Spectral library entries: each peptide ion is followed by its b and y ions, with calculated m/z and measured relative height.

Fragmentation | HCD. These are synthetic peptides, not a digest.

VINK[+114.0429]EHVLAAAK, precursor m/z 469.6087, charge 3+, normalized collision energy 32
147.113 | 40 [y1]
213.160 | 25 [b2]
218.150 | 28 [y2]
289.187 | 20 [y3]
327.203 | 4 [b3]
360.224 | 29 [y4]
419.743 | 5 [y8++]
473.308 | 32 [y5]
540.812 | 48 [y9++]
572.377 | 16 [y6]
597.833 | 100 [y10++]
654.375 | 48 [y11++]
709.436 | 30 [y7]
835.442 | 17 [b6]
838.478 | 40 [y8]
934.510 | 9 [b7]
1080.616 | 7 [y9]

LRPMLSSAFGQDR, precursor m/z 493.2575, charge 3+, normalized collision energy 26
175.119 | 7 [y1]
270.192 | 5 [b2]
290.146 | 3 [y2]
306.189 | 10 [b5++]
311.651 | 22 [y5++]
347.169 | 3 [y6++]
349.705 | 8 [b6++]
393.221 | 3 [b7++]
418.204 | 11 [y3]
428.739 | 6 [b8++]
475.226 | 96 [y4]
498.286 | 20 [b4]
502.273 | 3 [b9++]
611.370 | 23 [b5]
622.294 | 100 [y5]
693.331 | 22 [y6]
698.402 | 13 [b6]
780.363 | 13 [y7]
785.434 | 20 [b7]
856.471 | 43 [b8]
867.396 | 9 [y8]

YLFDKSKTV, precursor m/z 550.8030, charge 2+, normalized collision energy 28
118.086 | 2 [y1]
219.134 | 18 [y2]
277.155 | 45 [b2]
347.229 | 4 [y3]
412.729 | 26 [y7++]
424.223 | 3 [b3]
434.261 | 7 [y4]
441.740 | 2 [b7++]
469.271 | 20 [y8++]
492.263 | 21 [b8++]
539.250 | 4 [b4]
562.356 | 11 [y5]
667.345 | 3 [b5]
677.383 | 20 [y6]
754.377 | 5 [b6]
824.451 | 100 [y7]
882.472 | 16 [b7]
937.535 | 12 [y8]
983.520 | 2 [b8]

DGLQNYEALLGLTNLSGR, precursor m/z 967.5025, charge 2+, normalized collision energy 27
175.119 | 2 [y1]
232.140 | 8 [y2]
286.140 | 13 [b3]
319.172 | 16 [y3]
414.198 | 7 [b4]
432.257 | 6 [y4]
528.241 | 7 [b5]
546.299 | 13 [y5]
647.347 | 30 [y6]
691.305 | 13 [b6]
760.431 | 13 [y7]
817.453 | 100 [y8]
820.347 | 6 [b7]
824.936 | 4 [y15++]
891.384 | 10 [b8]
930.537 | 51 [y9]
1004.468 | 14 [b9]
1043.621 | 28 [y10]
1114.658 | 33 [y11]
1117.552 | 8 [b10]
1174.574 | 4 [b11]
1243.700 | 36 [y12]
1287.658 | 2 [b12]
1406.764 | 15 [y13]
1520.807 | 17 [y14]
1615.833 | 1 [b15]
1648.865 | 2 [y15]

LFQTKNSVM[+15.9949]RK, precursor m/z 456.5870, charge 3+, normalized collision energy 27
147.113 | 2 [y1]
261.160 | 17 [b2]
318.679 | 1 [y5++]
375.700 | 2 [y6++]
389.218 | 3 [b3]
439.747 | 5 [y7++]
450.249 | 10 [y3]
490.266 | 34 [b4]
549.318 | 3 [y4]
554.301 | 100 [y9++]
611.324 | 1 [b10++]
627.835 | 88 [y10++]
636.350 | 4 [y5]
750.393 | 7 [y6]
819.436 | 1 [b7]
878.488 | 3 [y7]
979.535 | 3 [y8]

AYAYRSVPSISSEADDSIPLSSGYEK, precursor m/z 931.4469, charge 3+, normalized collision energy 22
440.724 | 12 [y8++]
670.304 | 8 [y6]
706.346 | 5 [b13++]
741.865 | 5 [b14++]
799.378 | 5 [b15++]
811.410 | 27 [b7]
856.892 | 8 [b16++]
880.441 | 100 [y8]
900.408 | 22 [b17++]
942.939 | 5 [y18++]
956.950 | 18 [b18++]
991.465 | 8 [y19++]
993.525 | 5 [y9]
1080.557 | 5 [y10]
1108.579 | 10 [b10]
1195.584 | 10 [y11]
1310.611 | 8 [y12]
1381.648 | 8 [y13]